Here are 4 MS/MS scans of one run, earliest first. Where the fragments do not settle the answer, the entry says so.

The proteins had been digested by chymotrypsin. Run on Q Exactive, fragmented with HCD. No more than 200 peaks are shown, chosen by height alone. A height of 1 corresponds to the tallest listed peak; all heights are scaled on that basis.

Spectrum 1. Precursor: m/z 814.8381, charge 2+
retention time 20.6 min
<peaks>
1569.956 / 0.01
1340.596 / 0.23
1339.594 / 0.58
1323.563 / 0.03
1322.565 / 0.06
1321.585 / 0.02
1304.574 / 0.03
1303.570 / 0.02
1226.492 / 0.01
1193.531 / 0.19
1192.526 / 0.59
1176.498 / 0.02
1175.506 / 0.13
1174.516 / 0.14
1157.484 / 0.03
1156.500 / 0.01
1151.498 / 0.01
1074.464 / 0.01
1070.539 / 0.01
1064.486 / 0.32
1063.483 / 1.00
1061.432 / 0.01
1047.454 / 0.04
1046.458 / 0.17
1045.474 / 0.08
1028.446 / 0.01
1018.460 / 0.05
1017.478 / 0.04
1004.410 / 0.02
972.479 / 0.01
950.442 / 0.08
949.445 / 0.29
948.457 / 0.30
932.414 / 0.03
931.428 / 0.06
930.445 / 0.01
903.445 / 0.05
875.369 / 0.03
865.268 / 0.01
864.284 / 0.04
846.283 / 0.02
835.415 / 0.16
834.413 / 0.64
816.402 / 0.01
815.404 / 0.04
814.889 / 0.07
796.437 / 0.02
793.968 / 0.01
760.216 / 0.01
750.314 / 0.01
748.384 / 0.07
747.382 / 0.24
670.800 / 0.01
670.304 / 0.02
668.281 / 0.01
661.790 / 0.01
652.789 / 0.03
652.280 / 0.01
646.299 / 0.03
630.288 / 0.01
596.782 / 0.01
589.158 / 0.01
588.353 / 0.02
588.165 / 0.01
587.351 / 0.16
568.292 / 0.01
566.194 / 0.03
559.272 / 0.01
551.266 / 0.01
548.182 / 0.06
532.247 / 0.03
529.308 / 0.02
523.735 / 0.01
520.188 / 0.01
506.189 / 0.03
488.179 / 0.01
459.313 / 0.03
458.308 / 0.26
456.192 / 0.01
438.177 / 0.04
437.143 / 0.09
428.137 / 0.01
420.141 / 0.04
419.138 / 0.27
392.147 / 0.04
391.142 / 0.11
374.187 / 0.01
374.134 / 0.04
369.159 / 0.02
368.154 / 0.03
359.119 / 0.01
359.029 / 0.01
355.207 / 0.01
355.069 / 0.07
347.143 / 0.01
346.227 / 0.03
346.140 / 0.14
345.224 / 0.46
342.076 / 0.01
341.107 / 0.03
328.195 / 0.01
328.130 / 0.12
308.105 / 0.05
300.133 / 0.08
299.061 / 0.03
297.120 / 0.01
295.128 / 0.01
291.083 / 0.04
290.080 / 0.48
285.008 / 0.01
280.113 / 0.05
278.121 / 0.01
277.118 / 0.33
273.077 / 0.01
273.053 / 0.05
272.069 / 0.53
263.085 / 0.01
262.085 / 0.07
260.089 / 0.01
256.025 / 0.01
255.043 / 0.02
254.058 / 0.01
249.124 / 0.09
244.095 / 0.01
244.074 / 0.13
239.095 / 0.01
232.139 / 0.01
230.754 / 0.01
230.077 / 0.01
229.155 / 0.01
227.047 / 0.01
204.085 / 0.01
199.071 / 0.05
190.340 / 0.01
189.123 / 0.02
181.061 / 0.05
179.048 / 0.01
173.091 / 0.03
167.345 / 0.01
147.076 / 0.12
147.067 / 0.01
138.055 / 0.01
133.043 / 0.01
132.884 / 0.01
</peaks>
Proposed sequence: EC[Carbamidomethyl]FEN[Deamidated]NSC[Carbamidomethyl]EIRGL [0.70]; else EC[Carbamidomethyl]FENN[Deamidated]SC[Carbamidomethyl]EIRGL [0.30]
Neutral mass: 1627.662 Da
What each peak is under the best match: 133.04 imm. C(cam); 189.12 y2; 230.08 int. N[Deamidated]N; 249.12 int. FE-CO; 262.09 a2; 263.09 a2 13C; 272.07 b2-H2O; 277.12 int. FE; 278.12 int. FE 13C; 280.11 int. C[Carbamidomethyl]F-CO; 290.08 b2; 291.08 b2 13C; 308.11 int. C[Carbamidomethyl]F; 328.20 y3-NH3; 341.11 int. EN[Deamidated]N-H2O; 345.22 y3; 346.23 y3 13C; 359.12 int. EN[Deamidated]N; 374.13 int. FEN[Deamidated]-H2O; 392.15 int. FEN[Deamidated]; 419.14 b3-H2O; 420.14 b3-H2O 13C; 458.31 y4; 459.31 y4 13C; 506.19 int. FEN[Deamidated]N; 523.74 y9-NH3^2; 532.25 y9^2; 548.18 b4-H2O; 566.19 b4; 587.35 y5; 588.35 y5 13C; 661.79 y11-NH3^2; 670.30 y11^2; 670.80 y11^2 13C; 747.38 y6; 748.38 y6 13C; 750.31 y12^2; 834.41 y7; 835.42 y7 13C; 864.28 b7-H2O; 865.27 b7-NH3; 930.45 y8-H2O; 931.43 y8-NH3; 948.46 y8; 1045.47 y9-H2O; 1046.46 y9-NH3; 1047.45 y9-NH3 13C; 1063.48 y9; 1064.49 y9 13C; 1174.52 y10-H2O; 1192.53 y10; 1193.53 y10 13C; 1321.59 y11-H2O; 1322.57 y11-NH3; 1323.56 y11-NH3 13C; 1339.59 y11; 1340.60 y11 13C

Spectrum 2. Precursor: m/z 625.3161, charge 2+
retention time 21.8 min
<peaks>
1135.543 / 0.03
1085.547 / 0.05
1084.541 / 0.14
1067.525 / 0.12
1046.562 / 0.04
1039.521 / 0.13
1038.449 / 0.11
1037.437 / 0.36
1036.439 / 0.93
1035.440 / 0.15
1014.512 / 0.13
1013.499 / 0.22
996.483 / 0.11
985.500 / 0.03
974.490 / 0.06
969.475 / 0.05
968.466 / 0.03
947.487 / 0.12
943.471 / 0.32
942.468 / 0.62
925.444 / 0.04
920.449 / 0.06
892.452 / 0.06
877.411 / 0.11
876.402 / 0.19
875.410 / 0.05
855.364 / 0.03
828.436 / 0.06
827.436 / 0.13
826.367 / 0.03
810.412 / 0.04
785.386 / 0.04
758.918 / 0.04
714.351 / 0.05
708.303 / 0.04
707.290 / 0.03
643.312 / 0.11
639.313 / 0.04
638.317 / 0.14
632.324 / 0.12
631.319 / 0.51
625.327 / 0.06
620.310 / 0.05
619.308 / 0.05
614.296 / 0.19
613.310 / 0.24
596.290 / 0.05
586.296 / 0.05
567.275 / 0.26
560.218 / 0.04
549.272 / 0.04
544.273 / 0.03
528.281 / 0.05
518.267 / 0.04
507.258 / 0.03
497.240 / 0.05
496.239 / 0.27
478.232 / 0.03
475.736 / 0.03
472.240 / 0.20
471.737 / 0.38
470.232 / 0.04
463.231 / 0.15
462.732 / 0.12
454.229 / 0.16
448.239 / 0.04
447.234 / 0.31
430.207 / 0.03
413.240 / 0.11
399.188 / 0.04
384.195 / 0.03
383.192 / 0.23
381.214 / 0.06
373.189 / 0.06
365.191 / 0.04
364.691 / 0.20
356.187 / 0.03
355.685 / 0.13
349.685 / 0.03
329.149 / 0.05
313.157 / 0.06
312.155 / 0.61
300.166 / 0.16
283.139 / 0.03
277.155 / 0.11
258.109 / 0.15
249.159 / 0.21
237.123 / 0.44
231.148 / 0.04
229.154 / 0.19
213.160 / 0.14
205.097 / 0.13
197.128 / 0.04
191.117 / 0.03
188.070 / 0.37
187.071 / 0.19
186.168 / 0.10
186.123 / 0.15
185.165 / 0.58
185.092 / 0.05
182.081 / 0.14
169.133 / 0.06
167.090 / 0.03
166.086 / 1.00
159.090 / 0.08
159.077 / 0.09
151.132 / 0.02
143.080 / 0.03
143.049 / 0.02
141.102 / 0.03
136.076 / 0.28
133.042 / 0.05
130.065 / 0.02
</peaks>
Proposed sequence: K[Carbamidomethyl]NFPSPVDAAF [0.55]; else [Carbamidomethyl]-KNFPSPVDAAF [0.30]
Neutral mass: 1248.618 Da
What each peak is under the best match: 143.08 int. AA; 159.08 int. DA-CO; 166.09 y1; 167.09 y1 13C; 169.13 int. PV-CO; 185.09 int. PS; 187.07 int. DA; 197.13 int. PV; 237.12 y2; 258.11 int. DAA; 283.14 b2-NH3; 300.17 b2; 312.16 int. PVD; 313.16 int. PVD 13C; 355.69 b6-H2O^2; 356.19 b6-H2O^2 13C; 364.69 b6^2; 365.19 b6^2 13C; 381.21 int. PSPV; 383.19 int. PVDA; 384.20 int. PVDA 13C; 399.19 int. SPVD; 430.21 b3-NH3; 447.23 b3; 448.24 b3 13C; 454.23 int. PVDAA; 462.73 b8-H2O^2; 471.74 b8^2; 472.24 b8^2 13C; 496.24 int. PSPVD; 497.24 int. PSPVD 13C; 507.26 b9^2; 567.28 int. PSPVDA; 613.31 b5-H2O; 614.30 b5-NH3; 619.31 y6; 631.32 b5; 632.32 b5 13C; 785.39 y8-H2O; 810.41 b7-NH3; 827.44 b7; 828.44 b7 13C; 925.44 b8-NH3; 942.47 b8; 943.47 b8 13C; 996.48 b9-NH3; 1013.50 b9; 1084.54 b10; 1085.55 b10 13C

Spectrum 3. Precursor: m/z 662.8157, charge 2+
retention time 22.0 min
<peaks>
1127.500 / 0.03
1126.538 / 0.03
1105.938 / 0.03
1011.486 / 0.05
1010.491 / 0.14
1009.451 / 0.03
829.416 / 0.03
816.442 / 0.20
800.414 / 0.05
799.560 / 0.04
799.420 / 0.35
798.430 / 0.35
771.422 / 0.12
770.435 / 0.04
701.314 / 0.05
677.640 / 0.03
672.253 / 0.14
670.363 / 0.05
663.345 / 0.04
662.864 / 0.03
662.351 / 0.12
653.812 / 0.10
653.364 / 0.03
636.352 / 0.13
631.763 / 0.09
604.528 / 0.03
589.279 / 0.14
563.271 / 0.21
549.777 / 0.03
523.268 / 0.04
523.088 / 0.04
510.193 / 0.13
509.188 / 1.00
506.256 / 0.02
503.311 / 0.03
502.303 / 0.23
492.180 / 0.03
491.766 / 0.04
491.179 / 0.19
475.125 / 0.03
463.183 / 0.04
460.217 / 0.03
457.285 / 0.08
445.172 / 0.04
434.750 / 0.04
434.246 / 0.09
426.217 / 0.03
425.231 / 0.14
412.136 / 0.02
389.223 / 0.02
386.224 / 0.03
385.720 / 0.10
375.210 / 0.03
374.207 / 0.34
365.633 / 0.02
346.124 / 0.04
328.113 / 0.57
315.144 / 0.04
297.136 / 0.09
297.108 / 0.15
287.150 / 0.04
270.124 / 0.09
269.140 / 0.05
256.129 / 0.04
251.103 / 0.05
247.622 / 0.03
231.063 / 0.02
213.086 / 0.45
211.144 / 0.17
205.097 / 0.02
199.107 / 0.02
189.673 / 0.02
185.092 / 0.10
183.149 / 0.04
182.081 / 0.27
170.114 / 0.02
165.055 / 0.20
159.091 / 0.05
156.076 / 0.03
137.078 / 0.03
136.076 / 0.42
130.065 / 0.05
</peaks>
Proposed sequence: QWKPLYPDDY [0.99]
Formula: C64H85N13O18 | Theoretical neutral mass: 1323.6136 Da | Error: +2.5 ppm | Neutral mass: 1323.617 Da | Termini: one end was not made by the enzyme | Order not fixed by the main ion series: Q1-W2, K3-L5
What each peak is: 136.08 imm. Y; 137.08 imm. Y 13C; 159.09 imm. W; 182.08 y1; 183.15 int. PL-CO; 185.09 int. PD-CO; 211.14 int. PL; 213.09 int. PD; 231.06 int. DD; 287.15 a2; 297.11 y2; 297.14 b2-H2O; 315.14 b2; 328.11 int. PDD; 374.21 int. PLY; 375.21 int. PLY 13C; 412.14 y3; 425.23 b3-H2O; 426.22 b3-NH3; 491.18 y4-H2O; 492.18 y4-H2O 13C; 502.30 int. KPLY; 503.31 int. KPLY 13C; 506.26 b8-NH3^2; 509.19 y4; 510.19 y4 13C; 523.27 b4-NH3; 563.27 b9-H2O^2; 636.35 b5-NH3; 653.81 prec-H2O^2; 672.25 y5; 701.31 int. PLYPDD; 798.43 b6-H2O; 799.42 b6-NH3; 816.44 b6; 1010.49 y8; 1011.49 y8 13C

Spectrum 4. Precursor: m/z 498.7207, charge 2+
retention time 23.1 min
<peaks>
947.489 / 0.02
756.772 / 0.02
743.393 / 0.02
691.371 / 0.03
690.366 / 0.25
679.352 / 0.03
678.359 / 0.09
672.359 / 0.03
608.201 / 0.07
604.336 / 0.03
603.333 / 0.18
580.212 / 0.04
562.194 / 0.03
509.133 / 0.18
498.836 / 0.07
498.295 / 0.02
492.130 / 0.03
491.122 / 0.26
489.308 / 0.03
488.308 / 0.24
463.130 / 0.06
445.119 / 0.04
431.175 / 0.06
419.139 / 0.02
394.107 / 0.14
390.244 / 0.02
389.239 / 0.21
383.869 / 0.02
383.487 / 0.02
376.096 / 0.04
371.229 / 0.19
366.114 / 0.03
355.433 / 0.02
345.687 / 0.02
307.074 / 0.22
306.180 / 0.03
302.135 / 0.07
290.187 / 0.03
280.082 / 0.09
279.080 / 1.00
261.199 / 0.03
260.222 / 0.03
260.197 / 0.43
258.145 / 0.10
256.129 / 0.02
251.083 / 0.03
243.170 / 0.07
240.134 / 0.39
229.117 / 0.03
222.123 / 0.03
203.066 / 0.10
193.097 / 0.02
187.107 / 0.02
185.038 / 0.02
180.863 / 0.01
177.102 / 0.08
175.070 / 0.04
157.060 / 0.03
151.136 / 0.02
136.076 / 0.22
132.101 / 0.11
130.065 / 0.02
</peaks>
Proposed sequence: C[Pyro-carbamidomethyl]YSDVEKL [0.75]
Neutral mass: 995.427 Da
What each peak is: 132.10 y1; 136.08 imm. Y; 175.07 int. SD-CO; 203.07 int. SD; 229.12 int. VE; 240.13 int. EK-H2O; 243.17 y2-NH3; 258.15 int. EK; 260.20 y2; 261.20 y2 13C; 279.08 a2; 280.08 a2 13C; 302.14 int. SDV; 307.07 b2; 345.69 y6^2; 366.11 a3; 371.23 y3-H2O; 376.10 b3-H2O; 389.24 y3; 390.24 y3 13C; 394.11 b3; 431.18 int. SDVE; 488.31 y4; 489.31 y4 13C; 491.12 b4-H2O; 492.13 b4-H2O 13C; 509.13 b4; 603.33 y5; 604.34 y5 13C; 608.20 b5; 672.36 y6-H2O; 690.37 y6; 691.37 y6 13C